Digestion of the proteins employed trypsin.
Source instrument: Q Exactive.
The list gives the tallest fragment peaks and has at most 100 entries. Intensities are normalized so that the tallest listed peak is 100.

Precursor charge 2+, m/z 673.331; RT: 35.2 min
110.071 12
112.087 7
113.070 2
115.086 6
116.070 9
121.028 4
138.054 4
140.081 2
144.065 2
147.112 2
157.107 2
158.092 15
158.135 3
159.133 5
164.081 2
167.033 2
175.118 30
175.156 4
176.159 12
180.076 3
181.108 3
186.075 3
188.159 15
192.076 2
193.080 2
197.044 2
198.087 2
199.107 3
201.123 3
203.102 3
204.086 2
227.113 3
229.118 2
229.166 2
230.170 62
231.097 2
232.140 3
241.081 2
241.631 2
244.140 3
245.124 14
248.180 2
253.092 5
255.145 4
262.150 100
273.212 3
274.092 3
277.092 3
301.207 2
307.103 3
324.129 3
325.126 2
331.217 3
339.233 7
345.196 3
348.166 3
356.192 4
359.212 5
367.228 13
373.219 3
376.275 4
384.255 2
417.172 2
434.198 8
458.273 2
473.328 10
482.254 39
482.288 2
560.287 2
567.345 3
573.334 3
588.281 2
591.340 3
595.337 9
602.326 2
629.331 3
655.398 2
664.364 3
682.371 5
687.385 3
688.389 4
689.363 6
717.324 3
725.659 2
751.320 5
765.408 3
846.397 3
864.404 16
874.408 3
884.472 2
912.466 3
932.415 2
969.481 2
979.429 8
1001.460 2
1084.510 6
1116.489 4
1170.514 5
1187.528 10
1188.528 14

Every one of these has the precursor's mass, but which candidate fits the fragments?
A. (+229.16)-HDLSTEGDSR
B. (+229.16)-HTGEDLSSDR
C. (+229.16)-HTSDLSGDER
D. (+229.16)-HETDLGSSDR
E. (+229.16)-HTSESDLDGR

(+229.16)-HDLSTEGDSR, choice A.

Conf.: 0.99
Fragment matches:
262.150 y2
230.170 whole tag
482.254 b2
175.118 y1
864.404 y8
158.092 y1-NH3
245.124 y2-NH3
367.228 b1
110.071 immonium H
595.337 b3
434.198 y4
979.429 y9
112.087 immonium R-NH3
339.233 a1
1084.510 b8
751.320 y7
682.371 b4
203.102 int. TE-CO
664.364 b4-H2O
846.397 y8-H2O
912.466 b6
244.140 y2-H2O
765.408 b5-H2O
201.123 int. LS
567.345 a3
157.107 y1-H2O
969.481 b7
231.097 int. TE
417.172 y4-NH3
229.118 int. DL